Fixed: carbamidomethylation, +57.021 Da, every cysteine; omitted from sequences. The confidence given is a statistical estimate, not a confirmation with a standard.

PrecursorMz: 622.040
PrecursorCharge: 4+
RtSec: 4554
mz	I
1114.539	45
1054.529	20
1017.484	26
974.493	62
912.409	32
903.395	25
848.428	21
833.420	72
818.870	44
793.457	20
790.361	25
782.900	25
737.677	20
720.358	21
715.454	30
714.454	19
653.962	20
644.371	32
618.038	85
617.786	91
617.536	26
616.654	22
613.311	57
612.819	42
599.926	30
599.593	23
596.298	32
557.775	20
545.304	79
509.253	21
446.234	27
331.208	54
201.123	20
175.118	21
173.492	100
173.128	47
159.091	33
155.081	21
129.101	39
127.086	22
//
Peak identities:
  175.12 y1
  331.21 y3
  446.23 y4
  545.30 y5
  644.37 y6
  1054.53 y10
  596.30 y11 2+
  790.36 y15 2+
  818.87 y16 2+
  653.96 y18 3+
  903.40 y17-NH3 2+
  509.25 b4-NH3
  617.54 precursor-H2O 4+
  617.79 precursor-NH3 4+
  159.09 immonium W
  618.04 precursor-NH3 4+ iso1
ID: QFHLHWGSADDHGSEHVVDGVR
Posterior probability: 90%
Modified residues: none | Matched intensity: 43% | Backbone bonds with an ion: 10 of 21 | Protein: Carbonic anhydrase 13 (Ca13, Q9D6N1) | Observed mass: 2484.131 Da | Order not fixed by the main ion series: Q1-L4, H5-W6, S8-D11, G13-H16, G20-V21

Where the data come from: Species: Mus musculus. The digesting enzyme was trypsin. MS instrument: Orbitrap Fusion Lumos | fragmentation: HCD.